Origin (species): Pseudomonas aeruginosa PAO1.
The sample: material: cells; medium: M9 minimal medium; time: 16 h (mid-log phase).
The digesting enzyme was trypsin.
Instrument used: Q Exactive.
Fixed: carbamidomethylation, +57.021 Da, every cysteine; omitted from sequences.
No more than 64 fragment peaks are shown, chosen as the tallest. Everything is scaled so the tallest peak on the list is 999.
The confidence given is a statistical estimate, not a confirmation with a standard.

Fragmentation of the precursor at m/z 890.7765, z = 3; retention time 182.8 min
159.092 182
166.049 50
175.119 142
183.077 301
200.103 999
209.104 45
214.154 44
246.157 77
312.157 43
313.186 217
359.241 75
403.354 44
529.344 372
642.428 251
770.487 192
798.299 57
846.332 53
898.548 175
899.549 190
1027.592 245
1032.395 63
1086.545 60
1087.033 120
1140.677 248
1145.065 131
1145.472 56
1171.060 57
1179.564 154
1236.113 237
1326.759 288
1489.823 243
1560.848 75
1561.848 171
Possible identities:
- AQLADTEEDHAYWLEQQLGLIAR, very high, 99%
Modifications: none
Matched intensity: 85%
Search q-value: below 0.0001
Protein: Bacterial ferritin (ftnA, Q9HWF9)
Protein positions: 121-143
Protein's organism: Pseudomonas aeruginosa
Measured neutral mass: 2669.308 Da
Fragment assignments:
imm W: 159.092
y1: 175.119
b2-NH3: 183.077
b2: 200.103
internal HA: 209.104
y2: 246.157
b3: 313.186
y3: 359.241
y5: 529.344
y6: 642.428
y7: 770.487
y8: 898.548
y8 13C: 899.549
y9: 1027.592
y18²⁺: 1086.545
y10: 1140.677
y20-NH3²⁺: 1171.060
y20²⁺: 1179.564
y21²⁺: 1236.113
y11: 1326.759
y12: 1489.823
y13: 1560.848